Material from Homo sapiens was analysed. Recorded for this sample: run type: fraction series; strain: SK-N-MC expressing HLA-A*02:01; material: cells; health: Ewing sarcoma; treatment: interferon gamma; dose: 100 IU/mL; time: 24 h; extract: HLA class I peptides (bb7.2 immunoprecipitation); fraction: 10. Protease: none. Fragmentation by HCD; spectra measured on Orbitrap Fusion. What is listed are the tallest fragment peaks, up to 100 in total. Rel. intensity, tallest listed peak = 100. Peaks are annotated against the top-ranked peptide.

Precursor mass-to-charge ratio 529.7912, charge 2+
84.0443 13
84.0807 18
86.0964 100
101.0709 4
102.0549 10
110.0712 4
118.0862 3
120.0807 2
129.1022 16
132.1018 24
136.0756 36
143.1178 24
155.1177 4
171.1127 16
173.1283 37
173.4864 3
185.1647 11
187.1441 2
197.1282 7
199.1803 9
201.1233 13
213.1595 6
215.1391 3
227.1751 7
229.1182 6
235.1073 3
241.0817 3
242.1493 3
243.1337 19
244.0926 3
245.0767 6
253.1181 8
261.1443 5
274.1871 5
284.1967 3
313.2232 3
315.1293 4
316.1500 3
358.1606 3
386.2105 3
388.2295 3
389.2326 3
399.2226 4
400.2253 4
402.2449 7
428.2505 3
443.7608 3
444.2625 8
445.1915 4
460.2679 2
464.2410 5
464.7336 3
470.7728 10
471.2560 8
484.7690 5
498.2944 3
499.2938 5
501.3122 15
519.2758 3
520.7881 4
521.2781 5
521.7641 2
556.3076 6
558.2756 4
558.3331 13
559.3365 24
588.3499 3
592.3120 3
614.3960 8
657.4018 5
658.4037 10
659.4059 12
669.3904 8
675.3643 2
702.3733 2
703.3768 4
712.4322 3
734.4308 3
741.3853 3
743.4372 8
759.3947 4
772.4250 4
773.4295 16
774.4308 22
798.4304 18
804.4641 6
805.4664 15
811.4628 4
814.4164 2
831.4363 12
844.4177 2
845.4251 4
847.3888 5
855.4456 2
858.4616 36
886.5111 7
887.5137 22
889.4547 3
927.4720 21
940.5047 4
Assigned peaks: 132.10 -> y1 +L | 261.14 -> y2 +E | 313.22 -> b3 +KIA | 428.25 -> b4 +D | 556.31 -> b5 +Q | 669.39 -> b6 +L | 798.43 -> b7 +E | 927.47 -> b8 +E | 464.24 -> b8 2+ | 243.13 -> y2-H2O | 520.79 -> p-H2O 2+ | 521.28 -> p-NH3 2+ | 315.13 -> int ADQ | 84.04 -> immonium E-H2O | 84.08 -> immonium K-NH3 | 86.10 -> immonium L/I | 101.07 -> immonium Q | 102.05 -> immonium E
Plausible peptides:
  KIADQLEEL | 0.95
Modified residues: none; Theoretical neutral mass: 1057.5655 Da; Intensity explained: 30%; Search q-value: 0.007; Protein: BAG family molecular chaperone regulator 1 (BAG1, Q99933); Location: 242-250; Measured neutral mass: 1057.568 Da; Order taken from the database: K1-A3
Another precursor seems to contribute: SIDEIVQRV/2 at m/z 529.80, with 118.09 -> y1 | 201.12 -> b2 | 274.19 -> y2 | 316.15 -> b3 | 402.24 -> y3 | 445.19 -> b4 | 501.31 -> y4 | 558.28 -> b5 | 614.40 -> y5 | 743.44 -> y6 | 858.46 -> y7